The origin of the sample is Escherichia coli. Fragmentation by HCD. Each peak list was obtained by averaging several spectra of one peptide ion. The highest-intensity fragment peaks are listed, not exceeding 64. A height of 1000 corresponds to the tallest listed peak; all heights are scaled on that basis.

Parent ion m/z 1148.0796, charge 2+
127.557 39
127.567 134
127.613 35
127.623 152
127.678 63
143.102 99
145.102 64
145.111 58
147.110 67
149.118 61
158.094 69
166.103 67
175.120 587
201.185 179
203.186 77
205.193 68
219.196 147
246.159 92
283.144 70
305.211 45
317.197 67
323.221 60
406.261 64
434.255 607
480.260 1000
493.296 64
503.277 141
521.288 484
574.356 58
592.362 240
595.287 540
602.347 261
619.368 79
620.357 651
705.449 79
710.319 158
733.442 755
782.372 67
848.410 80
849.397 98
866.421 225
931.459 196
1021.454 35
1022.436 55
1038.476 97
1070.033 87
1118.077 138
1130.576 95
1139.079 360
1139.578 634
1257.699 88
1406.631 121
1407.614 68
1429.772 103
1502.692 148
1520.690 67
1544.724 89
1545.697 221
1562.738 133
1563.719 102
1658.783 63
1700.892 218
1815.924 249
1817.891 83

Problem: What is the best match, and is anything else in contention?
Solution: [iTRAQ8plex]-ESVLPGGAIEGDRDDYAAR
Certainty: firm

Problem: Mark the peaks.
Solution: y4 480.26, b4 733.44, b3 620.36, p-NH3++ 1139.58, b1 434.26, y1 175.12, y5 595.29, b2 521.29, p-H2O++ 1139.08, b3-H2O 602.35, b15 1815.92, a3 592.36, y7 866.42, y15-NH3 1545.70, b14 1700.89, y18++ 931.46, y6 710.32, b2-H2O 503.28, y15 1562.74, b12 1429.77, y15 isotope 1563.72, y7-NH3 849.40, y9 1038.48, y2 246.16, y15-H2O 1544.72, b10 1257.70, y7-H2O 848.41, a4 705.45, int(PGGA) 283.14, y1-NH3 158.09, y3 317.20, a2 493.30, a1 406.26, y16-NH3 1658.78, tag ion 305.21, y9-NH3 1021.45

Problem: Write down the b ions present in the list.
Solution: b1, b2, b3, b4, b10, b12, b14 and b15.

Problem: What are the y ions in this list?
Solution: y1, y2, y3, y4, y5, y6, y7, y9, y15 and y18.